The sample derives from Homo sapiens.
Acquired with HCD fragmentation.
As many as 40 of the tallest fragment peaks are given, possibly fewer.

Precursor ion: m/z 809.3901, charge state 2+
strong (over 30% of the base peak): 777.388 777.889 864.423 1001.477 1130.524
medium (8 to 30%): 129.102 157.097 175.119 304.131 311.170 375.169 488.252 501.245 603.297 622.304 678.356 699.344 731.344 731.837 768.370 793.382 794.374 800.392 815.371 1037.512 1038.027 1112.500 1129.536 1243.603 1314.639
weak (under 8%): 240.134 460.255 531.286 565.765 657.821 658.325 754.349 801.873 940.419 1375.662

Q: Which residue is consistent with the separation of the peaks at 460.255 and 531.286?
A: The separation is 71.031, consistent with alanine (A) at residue mass 71.037.

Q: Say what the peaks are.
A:
ion	m/z
y1 +R	175.119
y4 +GVE	460.255
y5 +A	531.286
y6 +F	678.356
y7 +D	793.382
y8 +A	864.423
y9 +H	1001.477
y9²⁺	501.245
y10 +E	1130.524
y10²⁺	565.765
y11 +I	1243.603
y11²⁺	622.304
y13²⁺ +M[Oxidation]A	731.344
b2 +GV	157.097
b3 +M[Oxidation]	304.131
b4 +A	375.169
b5 +I	488.252
b7 +EH	754.349
b9 +AD	940.419
b13²⁺	657.821
y10-H2O	1112.500
y13-CH4SO²⁺	699.344
b3-CH4SO	240.134
b4-CH4SO	311.170
a2	129.102
parent-CH4SO²⁺	777.388
parent-H2O²⁺	800.392
b13²⁺ isotope	658.325
parent-CH4SO²⁺ isotope	777.889

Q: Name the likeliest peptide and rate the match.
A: GVM[Oxidation]AIEHADFAGVER
Chance of being right: 0.99

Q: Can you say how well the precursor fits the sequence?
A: We calculate m/z 809.3881, so the error is +2.4 ppm.

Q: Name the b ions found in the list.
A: b2, b3, b4, b5, b7, b9 and b13.